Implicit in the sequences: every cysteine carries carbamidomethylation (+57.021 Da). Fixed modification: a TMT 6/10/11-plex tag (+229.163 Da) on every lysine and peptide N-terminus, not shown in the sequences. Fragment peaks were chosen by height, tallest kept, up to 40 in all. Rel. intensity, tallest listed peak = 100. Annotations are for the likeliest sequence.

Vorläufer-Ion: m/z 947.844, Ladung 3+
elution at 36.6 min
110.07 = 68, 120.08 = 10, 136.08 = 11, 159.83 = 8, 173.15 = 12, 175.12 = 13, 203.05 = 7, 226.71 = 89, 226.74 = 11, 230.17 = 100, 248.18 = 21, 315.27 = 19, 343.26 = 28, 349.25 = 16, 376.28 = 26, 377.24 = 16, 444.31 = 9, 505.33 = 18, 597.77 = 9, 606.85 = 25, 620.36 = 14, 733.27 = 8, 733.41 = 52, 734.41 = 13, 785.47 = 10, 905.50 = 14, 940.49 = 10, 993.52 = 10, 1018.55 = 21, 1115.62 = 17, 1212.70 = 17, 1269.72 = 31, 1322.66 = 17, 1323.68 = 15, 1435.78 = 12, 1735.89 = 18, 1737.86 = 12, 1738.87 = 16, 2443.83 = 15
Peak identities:
376.28	y1 +K
505.33	y2 +E
620.36	y3 +D
905.50	y6 +GDL
1115.62	y8 +PL
1212.70	y9 +P
606.85	y9^2+
1269.72	y10 +G
377.24	b1 +F
733.41	b5
993.52	b7 +PY
1322.66	b11
349.25	a1
110.07	H immonium
120.08	F immonium
136.08	Y immonium
230.17	cleaved tag
734.41	b5 isotope
1323.68	b11 isotope
Hits:
#1 FPMGAPYTGGNIHGPPLGDLDEK (near certain, 98%)
Theoretical neutral mass: 2840.4573 Da | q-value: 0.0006 | Order not fixed by the main ion series: P2-A5, P6-Y7, T8-N11, I12-H13, P16-L17, G18-L20

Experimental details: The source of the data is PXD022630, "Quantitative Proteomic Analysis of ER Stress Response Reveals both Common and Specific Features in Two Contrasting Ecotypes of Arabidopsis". Source species: Arabidopsis thaliana. Sample details: material: whole seedlings. The enzyme used for digestion was trypsin. MS instrument: Q Exactive | fragmentation: HCD.